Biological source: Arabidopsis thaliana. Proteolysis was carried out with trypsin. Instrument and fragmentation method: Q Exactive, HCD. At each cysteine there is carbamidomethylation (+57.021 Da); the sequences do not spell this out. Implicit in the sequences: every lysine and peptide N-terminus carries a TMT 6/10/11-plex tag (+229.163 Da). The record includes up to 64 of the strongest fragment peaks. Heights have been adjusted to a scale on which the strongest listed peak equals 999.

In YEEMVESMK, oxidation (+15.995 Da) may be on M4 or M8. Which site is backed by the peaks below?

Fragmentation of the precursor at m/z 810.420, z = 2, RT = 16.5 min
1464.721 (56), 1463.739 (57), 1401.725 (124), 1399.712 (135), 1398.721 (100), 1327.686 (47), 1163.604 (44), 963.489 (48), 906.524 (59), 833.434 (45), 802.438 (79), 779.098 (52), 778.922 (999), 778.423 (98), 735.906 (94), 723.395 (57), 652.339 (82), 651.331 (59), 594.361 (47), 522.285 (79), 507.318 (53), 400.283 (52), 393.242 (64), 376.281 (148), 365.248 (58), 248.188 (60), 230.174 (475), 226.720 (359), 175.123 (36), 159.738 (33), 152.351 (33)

The ions y_2 at 507.318, y_3 at 594.361 and y_4 at 723.395 fit M4 and not M8. The modification sits at M4, so the peptide is YEEM[Oxidation]VESMK.

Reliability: secure
Fragment matches:
ion	m/z
cleaved tag	230.174
a_1	365.248
y_1	376.281
b_1	393.242
y_2	507.318
b_2	522.285
y_3	594.361
b_3	651.331
y_4	723.395
parent-CH4SO 2+	778.423
b_5-CH4SO	833.434
y_8-CH4SO	1163.604